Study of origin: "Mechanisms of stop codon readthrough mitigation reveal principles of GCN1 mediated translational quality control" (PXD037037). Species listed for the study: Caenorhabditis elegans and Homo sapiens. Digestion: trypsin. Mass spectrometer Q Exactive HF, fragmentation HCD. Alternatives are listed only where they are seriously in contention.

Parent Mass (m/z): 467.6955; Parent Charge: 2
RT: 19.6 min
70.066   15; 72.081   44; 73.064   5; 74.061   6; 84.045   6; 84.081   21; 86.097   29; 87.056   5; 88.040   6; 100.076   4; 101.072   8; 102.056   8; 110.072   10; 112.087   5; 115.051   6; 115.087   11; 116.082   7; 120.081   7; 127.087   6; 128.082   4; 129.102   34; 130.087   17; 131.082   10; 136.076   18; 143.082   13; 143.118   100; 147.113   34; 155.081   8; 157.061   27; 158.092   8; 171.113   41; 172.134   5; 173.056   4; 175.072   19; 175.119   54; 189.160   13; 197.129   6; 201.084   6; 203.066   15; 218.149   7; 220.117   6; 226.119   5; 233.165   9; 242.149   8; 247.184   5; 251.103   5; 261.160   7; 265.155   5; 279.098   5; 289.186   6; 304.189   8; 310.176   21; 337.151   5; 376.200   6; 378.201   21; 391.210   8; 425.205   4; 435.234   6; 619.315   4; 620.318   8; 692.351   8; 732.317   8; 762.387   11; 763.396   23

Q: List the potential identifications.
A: SDGSYDYK
Estimated probability: 98%

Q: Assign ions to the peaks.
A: 129.102: y1-H2O, 147.113: y1, 310.176: y2, 84.081: immonium K-NH3, 175.072: a2, 136.076: immonium Y, 130.087: y1-NH3, 203.066: b2, 732.317: y6, 88.040: immonium D, 425.205: y3